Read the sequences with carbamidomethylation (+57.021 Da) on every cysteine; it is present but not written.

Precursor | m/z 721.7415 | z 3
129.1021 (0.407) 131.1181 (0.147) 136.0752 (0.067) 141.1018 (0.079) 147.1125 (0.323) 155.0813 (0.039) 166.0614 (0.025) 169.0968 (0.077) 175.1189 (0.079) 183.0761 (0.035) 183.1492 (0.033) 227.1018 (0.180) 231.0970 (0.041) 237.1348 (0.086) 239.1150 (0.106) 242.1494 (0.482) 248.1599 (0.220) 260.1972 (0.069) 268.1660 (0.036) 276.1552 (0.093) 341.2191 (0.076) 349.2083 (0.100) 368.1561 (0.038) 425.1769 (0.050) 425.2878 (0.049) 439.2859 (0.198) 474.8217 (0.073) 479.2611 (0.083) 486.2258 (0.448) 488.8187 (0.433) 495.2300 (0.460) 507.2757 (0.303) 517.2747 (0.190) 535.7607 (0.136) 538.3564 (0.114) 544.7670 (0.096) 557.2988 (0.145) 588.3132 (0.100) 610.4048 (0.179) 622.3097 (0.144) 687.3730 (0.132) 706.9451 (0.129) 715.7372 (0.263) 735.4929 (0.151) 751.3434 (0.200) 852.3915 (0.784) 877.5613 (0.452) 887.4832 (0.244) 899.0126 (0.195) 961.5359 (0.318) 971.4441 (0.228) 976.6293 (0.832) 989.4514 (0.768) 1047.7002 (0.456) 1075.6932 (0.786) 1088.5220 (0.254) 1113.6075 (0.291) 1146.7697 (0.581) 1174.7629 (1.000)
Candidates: {"LQVLRPGLVVVHTEDGTTTK": "very high"}
Mods: none; Bond coverage: 14 of 19; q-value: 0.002; Protein: ATP synthase F(1) complex subunit delta, mitochondrial (Atp5f1d, Q9D3D9); Neutral mass: 2162.203 Da; Residues whose order the peaks leave open: L1-Q2, L4-R5, P6-L8, G16-T17
Ions assigned:
129.1021 → y1-H2O
147.1125 → y1
155.0813 → PG internal
231.0970 → TE internal
237.1348 → VH internal
239.1150 → HT internal
242.1494 → b2
248.1599 → y2
268.1660 → PGL internal
341.2191 → b3
349.2083 → y3
368.1561 → HTE internal
439.2859 → b8^2+
486.2258 → y9-H2O^2+
488.8187 → b9^2+
495.2300 → y9^2+
507.2757 → y5
535.7607 → y10-H2O^2+
538.3564 → b10^2+
544.7670 → y10^2+
610.4048 → b5
622.3097 → y6
706.9451 → b13^2+
715.7372 → precursor-H2O^3+
751.3434 → y7
852.3915 → y8
877.5613 → b8
899.0126 → b17-H2O^2+
961.5359 → y18^2+
971.4441 → y9-H2O
976.6293 → b9
989.4514 → y9
1047.7002 → a10
1075.6932 → b10
1088.5220 → y10
1146.7697 → a11
1174.7629 → b11

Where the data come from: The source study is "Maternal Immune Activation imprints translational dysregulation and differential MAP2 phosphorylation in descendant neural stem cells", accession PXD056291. Organism of origin: Mus musculus. Conditions of this sample: material: neural stem cell line from fetal forebrain. Cleavage enzyme: trypsin. The instrument was Q Exactive.